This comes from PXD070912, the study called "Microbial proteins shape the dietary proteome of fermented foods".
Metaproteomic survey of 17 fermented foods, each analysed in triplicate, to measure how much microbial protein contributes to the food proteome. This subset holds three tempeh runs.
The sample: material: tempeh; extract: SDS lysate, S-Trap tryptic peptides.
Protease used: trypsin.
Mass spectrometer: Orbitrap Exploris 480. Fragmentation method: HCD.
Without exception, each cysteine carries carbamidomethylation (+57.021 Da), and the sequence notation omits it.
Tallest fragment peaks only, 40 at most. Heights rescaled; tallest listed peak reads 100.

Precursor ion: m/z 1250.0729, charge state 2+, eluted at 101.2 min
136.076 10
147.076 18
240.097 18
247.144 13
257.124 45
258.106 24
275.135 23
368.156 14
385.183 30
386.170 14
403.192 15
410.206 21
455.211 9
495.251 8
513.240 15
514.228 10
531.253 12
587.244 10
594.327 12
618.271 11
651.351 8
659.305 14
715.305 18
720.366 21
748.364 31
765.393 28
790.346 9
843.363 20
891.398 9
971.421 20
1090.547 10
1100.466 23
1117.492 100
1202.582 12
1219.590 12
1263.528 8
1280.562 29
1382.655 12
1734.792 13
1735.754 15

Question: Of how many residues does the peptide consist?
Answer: 21 residues.

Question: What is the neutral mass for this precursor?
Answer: The value is 2498.131 Da, the product of (m/z − 1.00728) and 2.

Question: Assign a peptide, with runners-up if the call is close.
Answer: VFYLAGNPDIEYPETMQQQQQ
Confidence: 99%

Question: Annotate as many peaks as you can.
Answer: 1117.492: y9 | 257.124: y2-H2O | 748.364: b7-NH3 | 385.183: y3-H2O | 1280.562: y10 | 765.393: b7 | 258.106: y2-NH3 | 1100.466: y9-NH3 | 275.135: y2 | 410.206: b3 | 147.076: y1 | 715.305: int(PETMQQ) | 403.192: y3 | 513.240: y4-H2O | 386.170: y3-NH3 | 659.305: y5 | 247.144: b2 | 1219.590: b11 | 1382.655: b12 | 594.327: b5 | 531.253: y4 | 1202.582: b11-NH3 | 587.244: int(PETMQ) | 136.076: Imm-Y | 1090.547: b10 | 514.228: y4-NH3 | 891.398: y7 | 455.211: int(PDIE) | 790.346: y6 | 1263.528: y10-NH3 | 651.351: b6

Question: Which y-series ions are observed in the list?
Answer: y1, y2, y3, y4, y5, y6, y7, y9 and y10.